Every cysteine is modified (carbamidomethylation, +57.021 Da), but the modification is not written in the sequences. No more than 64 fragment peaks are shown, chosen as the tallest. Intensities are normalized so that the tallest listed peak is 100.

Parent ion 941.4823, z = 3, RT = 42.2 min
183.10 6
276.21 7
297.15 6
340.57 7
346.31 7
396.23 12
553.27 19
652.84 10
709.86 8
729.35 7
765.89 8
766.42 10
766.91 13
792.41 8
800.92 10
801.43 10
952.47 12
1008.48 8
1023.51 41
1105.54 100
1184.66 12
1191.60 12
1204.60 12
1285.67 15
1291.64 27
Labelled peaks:
1008.48: y9
1105.54: y10
553.27: y10^2
1204.60: y11
1291.64: y12
952.47: b10
1023.51: b11
1191.60: b13
652.84: b14^2
709.86: b15^2
766.42: b16^2
800.92: b17-18^2
396.23: internal PALN
Best candidate: AGNGIAHTMVAPALNLSVPMWGLSGTEK
ID confidence: fairly high
PTMs: none | Elemental formula: C124H200N34O37S2 | Calculated monoisotopic mass: 2821.4255 Da | Backbone bonds with an ion: 9 of 27 | Organism: Ferrimicrobium acidiphilum

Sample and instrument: Species sampled: Ferrimicrobium acidiphilum DSM 19497. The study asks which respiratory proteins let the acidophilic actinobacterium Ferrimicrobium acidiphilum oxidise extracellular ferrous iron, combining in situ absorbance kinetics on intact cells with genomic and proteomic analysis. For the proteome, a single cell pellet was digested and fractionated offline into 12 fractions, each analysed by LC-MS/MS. Sample details: strain: DSM 19497; material: cells. The proteins had been digested by trypsin. The mass spectrometer used was Orbitrap Fusion, with HCD as the fragmentation method.